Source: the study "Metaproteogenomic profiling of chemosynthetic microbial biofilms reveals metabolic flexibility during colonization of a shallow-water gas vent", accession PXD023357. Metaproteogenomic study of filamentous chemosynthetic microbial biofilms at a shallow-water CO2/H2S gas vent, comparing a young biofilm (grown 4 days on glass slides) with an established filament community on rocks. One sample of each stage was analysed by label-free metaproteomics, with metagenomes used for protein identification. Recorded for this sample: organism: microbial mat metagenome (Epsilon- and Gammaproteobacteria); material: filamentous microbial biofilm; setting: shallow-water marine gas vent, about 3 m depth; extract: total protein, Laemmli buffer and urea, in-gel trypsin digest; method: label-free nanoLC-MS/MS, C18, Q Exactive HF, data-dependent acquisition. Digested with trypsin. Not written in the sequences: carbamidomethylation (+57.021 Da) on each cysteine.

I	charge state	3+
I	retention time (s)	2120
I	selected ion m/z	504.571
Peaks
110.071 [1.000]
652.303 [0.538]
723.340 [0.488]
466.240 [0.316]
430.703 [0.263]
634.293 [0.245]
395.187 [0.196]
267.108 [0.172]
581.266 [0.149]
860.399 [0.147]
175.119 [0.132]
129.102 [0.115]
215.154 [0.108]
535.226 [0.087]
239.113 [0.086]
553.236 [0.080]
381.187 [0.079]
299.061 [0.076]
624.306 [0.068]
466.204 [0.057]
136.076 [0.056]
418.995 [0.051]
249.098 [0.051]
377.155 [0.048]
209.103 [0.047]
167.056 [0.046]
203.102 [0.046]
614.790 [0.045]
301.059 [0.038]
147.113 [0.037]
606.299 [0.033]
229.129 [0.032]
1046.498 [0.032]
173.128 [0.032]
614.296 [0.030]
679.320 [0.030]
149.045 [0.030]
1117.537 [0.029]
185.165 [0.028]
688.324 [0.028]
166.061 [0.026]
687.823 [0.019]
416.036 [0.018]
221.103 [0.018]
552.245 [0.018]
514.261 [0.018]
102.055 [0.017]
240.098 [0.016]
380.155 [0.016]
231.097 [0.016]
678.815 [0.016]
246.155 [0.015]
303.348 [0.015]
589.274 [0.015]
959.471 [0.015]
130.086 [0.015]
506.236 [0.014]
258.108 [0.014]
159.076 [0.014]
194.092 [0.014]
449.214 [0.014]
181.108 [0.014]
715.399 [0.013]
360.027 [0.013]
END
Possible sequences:
* HEQASVHAADGYAR (firm)
PTMs: none
Molecular formula: C63H94N22O22
Theoretical neutral mass: 1510.6913 Da
Share of listed intensity explained: 83%
Annotated peaks: 102.06 imm. E, 110.07 imm. H, 136.08 imm. Y, 159.08 internal-AS, 175.12 y1, 181.11 internal-HA-CO, 209.10 internal-HA, 229.13 y2-NH3, 239.11 a2, 240.10 internal-EQ-H2O, 246.16 y2, 249.10 b2-H2O, 258.11 internal-EQ, 267.11 b2, 377.16 b3-H2O, 395.19 b7++, 430.70 b8++, 449.21 y4-NH3, 466.20 b4, 466.24 y4, 535.23 b5-H2O, 552.25 b11++, 553.24 b5, 581.27 y5, 614.30 y12-H2O++, 614.79 y12-NH3++, 624.31 a6, 634.29 b6-H2O, 652.30 b6, 678.82 y13-H2O++, 687.82 y13++, 688.32 y13++ isotope, 723.34 y7, 860.40 b8, 959.47 y9, 1046.50 y10, 1117.54 y11